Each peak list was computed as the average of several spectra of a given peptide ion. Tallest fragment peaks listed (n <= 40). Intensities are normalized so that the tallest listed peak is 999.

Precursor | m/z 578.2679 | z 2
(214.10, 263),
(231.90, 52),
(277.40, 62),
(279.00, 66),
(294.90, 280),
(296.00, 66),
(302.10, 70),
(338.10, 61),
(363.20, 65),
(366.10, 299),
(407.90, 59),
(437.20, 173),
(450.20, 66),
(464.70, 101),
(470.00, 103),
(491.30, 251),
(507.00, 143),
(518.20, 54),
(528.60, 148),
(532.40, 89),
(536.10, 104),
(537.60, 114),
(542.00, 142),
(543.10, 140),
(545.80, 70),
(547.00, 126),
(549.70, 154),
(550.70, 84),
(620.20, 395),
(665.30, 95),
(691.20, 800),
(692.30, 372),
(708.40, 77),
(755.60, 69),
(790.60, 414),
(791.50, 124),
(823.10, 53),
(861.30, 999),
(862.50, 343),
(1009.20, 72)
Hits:
1. FM[Oxidation]AVAEQMGR [0.99]
Mods: oxidation on M2
Calculated monoisotopic mass: 1154.5213 Da
Intensity explained: 67%
Bond coverage: 7 of 9
From protein: Uncharacterized protein C11D3.15 (SPAC11D3.15, Q10094)
Taxon: Schizosaccharomyces pombe
Fragment matches: 231.90 y2 | 363.20 y3 | 491.30 y4 | 620.20 y5 | 691.20 y6 | 790.60 y7 | 861.30 y8 | 294.90 b2 | 366.10 b3 | 536.10 b5 | 665.30 b6 | 214.10 y2-H2O | 518.20 b5-H2O | 338.10 a3 | 437.20 a4 | 692.30 y6 isotope | 791.50 y7 isotope

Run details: In terms of species, the sample is from Schizosaccharomyces pombe. Fragmentation was done with CID. Fragment m/z values are accurate only to about 0.5.